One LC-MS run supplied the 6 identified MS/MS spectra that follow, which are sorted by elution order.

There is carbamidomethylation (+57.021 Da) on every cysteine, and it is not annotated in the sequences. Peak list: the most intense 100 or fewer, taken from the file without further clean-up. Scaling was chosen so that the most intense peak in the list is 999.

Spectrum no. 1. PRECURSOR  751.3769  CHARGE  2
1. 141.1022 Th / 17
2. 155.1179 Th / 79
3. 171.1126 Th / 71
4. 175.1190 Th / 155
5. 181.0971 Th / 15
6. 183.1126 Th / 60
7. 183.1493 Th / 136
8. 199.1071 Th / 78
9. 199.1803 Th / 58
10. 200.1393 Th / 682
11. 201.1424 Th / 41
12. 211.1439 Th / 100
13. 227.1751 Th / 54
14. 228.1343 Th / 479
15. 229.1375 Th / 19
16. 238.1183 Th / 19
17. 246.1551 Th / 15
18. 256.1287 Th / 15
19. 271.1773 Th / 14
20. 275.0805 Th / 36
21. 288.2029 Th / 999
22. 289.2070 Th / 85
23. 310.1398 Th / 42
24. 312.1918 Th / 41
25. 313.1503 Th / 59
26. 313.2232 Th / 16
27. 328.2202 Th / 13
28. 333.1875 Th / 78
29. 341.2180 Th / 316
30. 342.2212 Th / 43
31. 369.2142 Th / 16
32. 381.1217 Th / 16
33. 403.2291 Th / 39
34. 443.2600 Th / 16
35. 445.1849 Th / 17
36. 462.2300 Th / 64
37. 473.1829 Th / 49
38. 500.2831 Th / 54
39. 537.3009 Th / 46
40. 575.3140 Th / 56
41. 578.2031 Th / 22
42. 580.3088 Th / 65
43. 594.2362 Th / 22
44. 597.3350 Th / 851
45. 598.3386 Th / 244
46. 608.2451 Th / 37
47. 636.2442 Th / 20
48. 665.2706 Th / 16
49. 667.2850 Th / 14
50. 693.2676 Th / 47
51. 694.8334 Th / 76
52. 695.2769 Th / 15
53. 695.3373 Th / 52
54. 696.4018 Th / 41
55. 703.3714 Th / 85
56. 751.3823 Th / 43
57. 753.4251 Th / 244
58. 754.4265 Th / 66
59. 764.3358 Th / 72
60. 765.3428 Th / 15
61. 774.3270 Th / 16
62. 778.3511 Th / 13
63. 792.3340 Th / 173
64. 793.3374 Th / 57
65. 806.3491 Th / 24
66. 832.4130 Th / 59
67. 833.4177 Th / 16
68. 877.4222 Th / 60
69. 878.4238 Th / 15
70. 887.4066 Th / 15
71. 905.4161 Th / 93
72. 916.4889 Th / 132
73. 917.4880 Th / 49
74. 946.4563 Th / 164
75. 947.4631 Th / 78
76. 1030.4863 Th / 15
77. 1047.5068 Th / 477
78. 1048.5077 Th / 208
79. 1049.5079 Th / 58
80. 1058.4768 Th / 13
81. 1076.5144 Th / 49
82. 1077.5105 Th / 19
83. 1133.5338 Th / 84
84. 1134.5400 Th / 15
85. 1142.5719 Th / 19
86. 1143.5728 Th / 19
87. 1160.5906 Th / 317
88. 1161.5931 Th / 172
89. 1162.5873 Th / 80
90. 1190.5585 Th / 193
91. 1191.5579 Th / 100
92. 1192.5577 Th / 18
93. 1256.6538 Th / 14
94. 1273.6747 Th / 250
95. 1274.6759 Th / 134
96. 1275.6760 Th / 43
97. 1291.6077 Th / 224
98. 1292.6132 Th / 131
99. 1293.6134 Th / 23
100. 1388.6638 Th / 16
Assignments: y1+ +R (175.1190), y2+ +L (288.2029), y3+ +D (403.2291), y4+ +P (500.2831), y5+ +P (597.3350), y6+ +V (696.4018), y7+ +G (753.4251), y8+ +Y (916.4889), y9+ +C (1076.5144), y10+ +G (1133.5338), y11+ +G (1190.5585), y12+ +T (1291.6077), y13+ +P (1388.6638), y13++ (694.8334), b2+ +LP (211.1439), b3+ +T (312.1918), b4+ +G (369.2142), b8+ (806.3491), b9+ +V (905.4161), y2-NH3+ (271.1773), y5-NH3+ (580.3088), b9-H2O+ (887.4066), a2+ (183.1493), a8+ (778.3511), a9+ (877.4222), PT-CO internal (171.1126), PT-H2O internal (181.0971), PT internal (199.1071), PTG-H2O internal (238.1183), PTG internal (256.1287), GGC internal (275.0805), PPD internal (310.1398), PTGG internal (313.1503), GCY internal (381.1217), PTGGC internal (473.1829), PTGGCY internal (636.2442), y2+ isotope (289.2070), y5+ isotope (598.3386), y13++ isotope (695.3373), y7+ isotope (754.4265), a9+ isotope (878.4238), y8+ isotope (917.4880), y9+ isotope (1077.5105), y10+ isotope (1134.5400), y11+ isotope (1191.5579), y11+ 2nd isotope (1192.5577), y12+ isotope (1292.6132), y12+ 2nd isotope (1293.6134)
Call: LPTGGCYGVPPDLR
Match confidence: 0.99
Other possibilities: none
Calculated mass: 1500.7395 Da | Mass error: -0.2 ppm
Further peaks fit a co-eluting peptide: NILLTNEQLESAR/2 at m/z 750.90, with b2+ (228.1343), y2+ (246.1551), y3+ (333.1875), b3+ (341.2180), y4+ (462.2300), y5+ (575.3140), y6+ (703.3714), y7+ (832.4130), y8+ (946.4563), y9+ (1047.5068), y10+ (1160.5906), y11+ (1273.6747)

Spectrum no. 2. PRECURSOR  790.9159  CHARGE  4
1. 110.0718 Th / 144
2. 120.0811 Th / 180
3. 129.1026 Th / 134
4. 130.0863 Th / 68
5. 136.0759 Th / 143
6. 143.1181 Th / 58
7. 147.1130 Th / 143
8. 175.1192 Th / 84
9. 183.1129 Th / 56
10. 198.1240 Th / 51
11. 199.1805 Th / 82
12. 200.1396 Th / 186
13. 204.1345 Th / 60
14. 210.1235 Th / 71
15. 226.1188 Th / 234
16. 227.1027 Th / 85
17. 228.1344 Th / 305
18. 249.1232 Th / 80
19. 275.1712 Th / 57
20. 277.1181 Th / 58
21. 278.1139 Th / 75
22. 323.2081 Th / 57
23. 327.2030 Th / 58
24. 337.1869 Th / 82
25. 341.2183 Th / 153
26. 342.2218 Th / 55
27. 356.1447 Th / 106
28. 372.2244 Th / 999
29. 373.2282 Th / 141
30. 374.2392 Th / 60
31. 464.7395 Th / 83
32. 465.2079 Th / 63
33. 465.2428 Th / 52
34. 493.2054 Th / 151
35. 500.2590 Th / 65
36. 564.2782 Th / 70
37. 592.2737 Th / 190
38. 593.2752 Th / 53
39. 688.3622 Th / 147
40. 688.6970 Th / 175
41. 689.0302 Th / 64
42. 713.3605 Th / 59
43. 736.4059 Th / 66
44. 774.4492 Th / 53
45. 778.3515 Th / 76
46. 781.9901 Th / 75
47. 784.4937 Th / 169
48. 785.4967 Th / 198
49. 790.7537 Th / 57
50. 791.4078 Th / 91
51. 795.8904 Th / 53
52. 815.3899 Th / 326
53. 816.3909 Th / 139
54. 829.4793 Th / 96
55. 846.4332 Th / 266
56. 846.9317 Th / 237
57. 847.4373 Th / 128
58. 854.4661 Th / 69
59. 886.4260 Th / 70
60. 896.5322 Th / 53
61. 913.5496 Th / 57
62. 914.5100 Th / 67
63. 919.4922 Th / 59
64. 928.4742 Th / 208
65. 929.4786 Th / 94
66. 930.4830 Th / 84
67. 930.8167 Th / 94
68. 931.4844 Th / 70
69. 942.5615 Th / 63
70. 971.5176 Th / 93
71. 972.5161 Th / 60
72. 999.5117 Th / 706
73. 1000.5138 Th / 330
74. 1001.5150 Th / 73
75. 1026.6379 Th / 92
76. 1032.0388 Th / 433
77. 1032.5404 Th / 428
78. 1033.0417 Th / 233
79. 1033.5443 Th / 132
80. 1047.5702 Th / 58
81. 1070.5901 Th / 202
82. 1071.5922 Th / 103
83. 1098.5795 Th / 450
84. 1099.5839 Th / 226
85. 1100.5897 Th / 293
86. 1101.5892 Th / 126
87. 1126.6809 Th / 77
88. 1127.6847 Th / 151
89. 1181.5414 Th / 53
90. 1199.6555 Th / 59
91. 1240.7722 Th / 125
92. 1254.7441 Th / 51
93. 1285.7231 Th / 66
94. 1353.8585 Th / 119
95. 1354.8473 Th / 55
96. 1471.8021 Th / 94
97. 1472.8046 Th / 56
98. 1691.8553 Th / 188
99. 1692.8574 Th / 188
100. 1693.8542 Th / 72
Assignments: y1+ +K (147.1130), y2+ +Q (275.1712), y3+ +P (372.2244), y7+ (846.4332), y11+ (1285.7231), y12+ +W (1471.8021), y12++ (736.4059), y14++ +HV (854.4661), y17++ +PEE (1032.0388), y17+++ (688.3622), b7+ (815.3899), b8+ +L (928.4742), b8++ (464.7395), b9+ +A (999.5117), b9++ (500.2590), b10+ +V (1098.5795), b14++ (795.8904), y1-H2O+ (129.1026), y1-NH3+ (130.0863), a9+ (971.5176), a10+ (1070.5901), PQ-CO internal (198.1240), PQ internal (226.1188), PE internal (227.1027), GLAV internal (341.2183), PEE internal (356.1447), PEEH internal (493.2054), PEEHV internal (592.2737), PEEHVW internal (778.3515), immonium H (110.0718), immonium Y (136.0759), GLAV internal isotope (342.2218), y3+ isotope (373.2282), b8++ isotope (465.2428), PEEHV internal isotope (593.2752), y17+++ isotope (688.6970), y17+++ 2nd isotope (689.0302), b7+ isotope (816.3909), y7+ isotope (847.4373), b8+ isotope (929.4786), b8+ 2nd isotope (930.4830), b8+ 3rd isotope (931.4844), a9+ isotope (972.5161), b9+ isotope (1000.5138), b9+ 2nd isotope (1001.5150), y17++ isotope (1032.5404), y17++ 2nd isotope (1033.0417), y17++ 3rd isotope (1033.5443), a10+ isotope (1071.5922), b10+ isotope (1099.5839), b10+ 2nd isotope (1100.5897), b10+ 3rd isotope (1101.5892), y12+ isotope (1472.8046)
Call: ETREELGLAVPEEHVWGLLRPVYDPQK
Match confidence: 0.98
Other possibilities: none
Calculated mass: 3159.6353 Da | Mass error: -0.3 ppm

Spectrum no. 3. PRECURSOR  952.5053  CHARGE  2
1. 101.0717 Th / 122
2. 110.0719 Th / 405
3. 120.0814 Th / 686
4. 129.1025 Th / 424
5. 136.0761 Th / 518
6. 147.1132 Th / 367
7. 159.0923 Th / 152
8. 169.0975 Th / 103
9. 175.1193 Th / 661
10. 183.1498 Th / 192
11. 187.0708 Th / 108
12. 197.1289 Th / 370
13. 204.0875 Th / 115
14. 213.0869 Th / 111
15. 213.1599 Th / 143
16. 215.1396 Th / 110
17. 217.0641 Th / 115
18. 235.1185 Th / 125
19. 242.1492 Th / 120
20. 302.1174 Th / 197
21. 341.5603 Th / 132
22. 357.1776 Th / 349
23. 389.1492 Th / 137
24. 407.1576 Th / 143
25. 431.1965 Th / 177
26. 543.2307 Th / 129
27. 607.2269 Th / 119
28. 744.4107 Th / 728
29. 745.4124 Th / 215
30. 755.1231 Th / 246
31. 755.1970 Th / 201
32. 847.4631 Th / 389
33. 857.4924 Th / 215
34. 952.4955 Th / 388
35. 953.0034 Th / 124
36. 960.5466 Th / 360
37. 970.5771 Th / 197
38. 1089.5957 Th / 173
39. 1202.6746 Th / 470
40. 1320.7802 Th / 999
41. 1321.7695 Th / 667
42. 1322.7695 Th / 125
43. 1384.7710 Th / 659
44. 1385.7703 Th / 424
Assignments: y1+ +R (175.1193), y6+ (744.4107), y7+ +L (857.4924), y8+ +L (970.5771), y12+ (1384.7710), b2+ +IT (215.1396), y12-CH4SO+ (1320.7802), b2-H2O+ (197.1289), b4-H2O+ (431.1965), PGM[Oxidation] internal (302.1174), TM[Oxidation]SA internal (407.1576), y6+ isotope (745.4124), y12+ isotope (1385.7703)
Call: ITM[Oxidation]SAPGM[Oxidation]ILLPVIMER
Match confidence: 0.90
Other possibilities: none
Calculated mass: 1902.9981 Da | Mass error: -1.1 ppm

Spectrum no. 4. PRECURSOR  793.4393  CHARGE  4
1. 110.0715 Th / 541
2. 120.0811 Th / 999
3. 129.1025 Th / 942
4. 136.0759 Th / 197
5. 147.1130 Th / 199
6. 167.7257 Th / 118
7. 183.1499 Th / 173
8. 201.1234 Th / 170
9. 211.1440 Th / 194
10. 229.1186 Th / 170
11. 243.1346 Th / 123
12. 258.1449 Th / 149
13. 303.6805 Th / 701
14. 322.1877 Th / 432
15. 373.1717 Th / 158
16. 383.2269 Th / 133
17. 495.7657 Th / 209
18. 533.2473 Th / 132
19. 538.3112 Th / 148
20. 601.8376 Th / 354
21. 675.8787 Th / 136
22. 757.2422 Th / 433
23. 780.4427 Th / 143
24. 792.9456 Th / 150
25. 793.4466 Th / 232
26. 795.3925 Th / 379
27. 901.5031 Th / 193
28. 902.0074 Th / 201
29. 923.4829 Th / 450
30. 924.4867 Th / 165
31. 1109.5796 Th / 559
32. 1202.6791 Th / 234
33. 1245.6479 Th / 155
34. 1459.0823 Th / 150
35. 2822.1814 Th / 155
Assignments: y1+ +K (147.1130), y6+ (795.3925), y7+ +K (923.4829), y9+ +SV (1109.5796), b3+ +IAH (322.1877), b8++ (495.7657), b10+ +LV (1202.6791), b10++ (601.8376), b13++ +FPL (780.4427), b15++ +LE (901.5031), y1-H2O+ (129.1025), y2-H2O+ (258.1449), y3-NH3+ (373.1717), PL-CO internal (183.1499), LS internal (201.1234), PL internal (211.1440), LD internal (229.1186), LE internal (243.1346), immonium H (110.0715), immonium F (120.0811), immonium Y (136.0759), b15++ isotope (902.0074), y7+ isotope (924.4867)
Call: IAHFLDRHLVFPLLEFLSVKEIYNEK
Match confidence: 0.90
Other possibilities: none
Calculated mass: 3169.7328 Da | Mass error: -1.5 ppm

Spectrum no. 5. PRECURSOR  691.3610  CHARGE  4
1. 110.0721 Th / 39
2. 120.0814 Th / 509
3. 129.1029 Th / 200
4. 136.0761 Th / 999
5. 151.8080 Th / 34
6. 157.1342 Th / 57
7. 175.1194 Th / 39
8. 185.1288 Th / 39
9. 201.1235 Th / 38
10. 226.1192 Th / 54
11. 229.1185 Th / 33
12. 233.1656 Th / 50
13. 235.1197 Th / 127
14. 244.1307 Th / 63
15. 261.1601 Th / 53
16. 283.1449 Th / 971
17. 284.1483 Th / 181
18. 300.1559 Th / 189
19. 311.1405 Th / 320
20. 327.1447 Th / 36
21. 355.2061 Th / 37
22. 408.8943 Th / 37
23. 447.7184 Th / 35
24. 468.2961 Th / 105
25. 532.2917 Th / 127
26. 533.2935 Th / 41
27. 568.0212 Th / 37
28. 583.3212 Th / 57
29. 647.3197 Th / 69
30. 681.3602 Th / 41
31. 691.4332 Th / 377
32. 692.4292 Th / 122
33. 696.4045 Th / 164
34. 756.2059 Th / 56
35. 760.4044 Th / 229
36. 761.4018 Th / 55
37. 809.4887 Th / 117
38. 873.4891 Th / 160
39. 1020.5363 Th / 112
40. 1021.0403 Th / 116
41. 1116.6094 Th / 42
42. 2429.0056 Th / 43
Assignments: y1+ +R (175.1194), y4+ +LM[Oxidation]P (532.2917), y5+ +D (647.3197), y6+ +L (760.4044), y7+ +L (873.4891), y9+ +DK (1116.6094), y17++ (1020.5363), b2+ +YF (311.1405), y4-CH4SO+ (468.2961), y5-CH4SO+ (583.3212), y6-CH4SO+ (696.4045), y7-CH4SO+ (809.4887), a2+ (283.1449), IA-CO internal (157.1342), IA internal (185.1288), DL-CO internal (201.1235), DL internal (229.1185), FI-CO internal (233.1656), PH internal (235.1197), DK internal (244.1307), FI internal (261.1601), IAD internal (300.1559), immonium H (110.0721), immonium F (120.0814), immonium Y (136.0761), a2+ isotope (284.1483), y4+ isotope (533.2935), y6+ isotope (761.4018), y17++ isotope (1021.0403)
Call: YFIADLPHLQDSFVDKLLDLM[Oxidation]PR
Match confidence: 0.90
Other possibilities: none
Calculated mass: 2761.4149 Da | Mass error: -0.0 ppm

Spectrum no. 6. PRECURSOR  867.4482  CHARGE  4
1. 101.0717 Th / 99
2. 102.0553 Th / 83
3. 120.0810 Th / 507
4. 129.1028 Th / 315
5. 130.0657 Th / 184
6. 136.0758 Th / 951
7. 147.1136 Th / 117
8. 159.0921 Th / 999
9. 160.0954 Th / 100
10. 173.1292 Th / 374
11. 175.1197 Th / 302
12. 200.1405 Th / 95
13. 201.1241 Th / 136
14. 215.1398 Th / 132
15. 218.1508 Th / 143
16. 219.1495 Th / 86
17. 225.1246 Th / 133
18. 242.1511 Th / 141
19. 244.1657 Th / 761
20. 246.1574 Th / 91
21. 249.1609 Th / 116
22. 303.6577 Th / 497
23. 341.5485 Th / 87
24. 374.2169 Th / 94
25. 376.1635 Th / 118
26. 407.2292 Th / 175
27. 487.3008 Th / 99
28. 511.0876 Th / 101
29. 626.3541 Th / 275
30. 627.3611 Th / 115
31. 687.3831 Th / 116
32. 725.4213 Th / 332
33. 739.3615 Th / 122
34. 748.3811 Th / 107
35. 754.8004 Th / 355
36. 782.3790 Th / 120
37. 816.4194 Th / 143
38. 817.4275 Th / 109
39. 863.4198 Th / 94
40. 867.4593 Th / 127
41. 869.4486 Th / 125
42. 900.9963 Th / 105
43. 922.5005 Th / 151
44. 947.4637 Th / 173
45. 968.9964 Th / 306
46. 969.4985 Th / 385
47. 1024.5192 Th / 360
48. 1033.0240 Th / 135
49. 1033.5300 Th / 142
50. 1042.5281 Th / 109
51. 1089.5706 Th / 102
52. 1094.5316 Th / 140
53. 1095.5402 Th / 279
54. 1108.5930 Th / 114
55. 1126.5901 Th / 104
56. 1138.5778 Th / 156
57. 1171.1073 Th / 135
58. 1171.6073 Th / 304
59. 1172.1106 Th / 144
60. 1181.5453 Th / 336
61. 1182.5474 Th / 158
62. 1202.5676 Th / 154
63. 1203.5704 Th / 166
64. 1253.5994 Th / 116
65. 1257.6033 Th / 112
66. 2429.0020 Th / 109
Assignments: y1+ +K (147.1136), y2+ +A (218.1508), y7+ (748.3811), y8+ +D (863.4198), y10+ +FK (1138.5778), y11+ +D (1253.5994), y17++ (968.9964), y18++ +Q (1033.0240), y19++ +I (1089.5706), y20++ +Y (1171.1073), b6+ (626.3541), b7+ +V (725.4213), b10+ +QSW (1126.5901), y1-H2O+ (129.1028), y2-H2O+ (200.1405), y2-NH3+ (201.1241), y18-NH3++ (1024.5192), b9-H2O+ (922.5005), b10-H2O+ (1108.5930), QL internal (242.1511), immonium Q (101.0717), immonium E (102.0553), immonium F (120.0810), immonium Y (136.0758), immonium W (159.0921), immonium W isotope (160.0954), b6+ isotope (627.3611), y17++ isotope (969.4985), y18++ isotope (1033.5300), y20++ isotope (1171.6073), y20++ 2nd isotope (1172.1106)
Call: TPSVQLVQSWYIQSLQELLDFKDKSAEDAK
Match confidence: 0.90
Other possibilities: none
Calculated mass: 3465.7668 Da | Mass error: -0.9 ppm

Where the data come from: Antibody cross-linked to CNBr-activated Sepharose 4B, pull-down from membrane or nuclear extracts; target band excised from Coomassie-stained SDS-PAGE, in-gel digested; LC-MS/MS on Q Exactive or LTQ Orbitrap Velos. The sample: material: SDS-PAGE gel band of immunoprecipitate; treatment: immunoprecipitation with monoclonal antibody; extract: antibody pull-down, in-gel digest. Digestion was done with trypsin. Which fragmentation method? HCD.